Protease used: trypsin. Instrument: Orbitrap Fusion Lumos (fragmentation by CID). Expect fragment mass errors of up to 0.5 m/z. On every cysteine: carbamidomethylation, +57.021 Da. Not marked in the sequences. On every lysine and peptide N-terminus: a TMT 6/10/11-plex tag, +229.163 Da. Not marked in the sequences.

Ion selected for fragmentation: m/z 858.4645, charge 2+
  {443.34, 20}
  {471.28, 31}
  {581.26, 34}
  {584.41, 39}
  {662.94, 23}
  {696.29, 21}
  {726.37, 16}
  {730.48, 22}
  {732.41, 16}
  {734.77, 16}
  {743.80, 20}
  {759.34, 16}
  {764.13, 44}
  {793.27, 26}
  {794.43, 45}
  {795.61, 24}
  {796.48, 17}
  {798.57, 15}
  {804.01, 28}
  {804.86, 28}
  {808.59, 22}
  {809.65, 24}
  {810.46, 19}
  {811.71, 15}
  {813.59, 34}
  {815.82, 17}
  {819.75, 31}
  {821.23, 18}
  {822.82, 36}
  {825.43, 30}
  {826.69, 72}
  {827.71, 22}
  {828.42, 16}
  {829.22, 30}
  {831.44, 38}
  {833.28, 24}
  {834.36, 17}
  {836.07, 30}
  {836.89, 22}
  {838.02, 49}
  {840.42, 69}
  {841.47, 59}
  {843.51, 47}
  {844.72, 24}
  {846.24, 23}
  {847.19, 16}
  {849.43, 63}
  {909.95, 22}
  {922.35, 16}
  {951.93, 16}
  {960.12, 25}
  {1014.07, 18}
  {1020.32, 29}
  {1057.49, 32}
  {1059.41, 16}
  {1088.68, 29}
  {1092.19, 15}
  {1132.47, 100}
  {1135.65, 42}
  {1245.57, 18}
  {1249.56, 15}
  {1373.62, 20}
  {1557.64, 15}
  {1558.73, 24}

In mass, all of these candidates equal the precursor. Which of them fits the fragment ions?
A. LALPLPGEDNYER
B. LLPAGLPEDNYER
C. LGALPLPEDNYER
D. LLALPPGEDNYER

Candidate C. Totals of matched b and y ions: 9 for A, 10 for B, 13 for C and 8 for D.

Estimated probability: 0.99
Matched peaks:
  443.34 a3+
  471.28 b3+
  581.26 y4+
  584.41 b4+
  696.29 y5+
  794.43 b6+
  795.61 b6+ isotope
  825.43 y6+
  849.43 precursor-H2O++
  922.35 y7+
  1132.47 y9+
  1135.65 b9+
  1245.57 y10+
  1249.56 b10+
  1373.62 y12+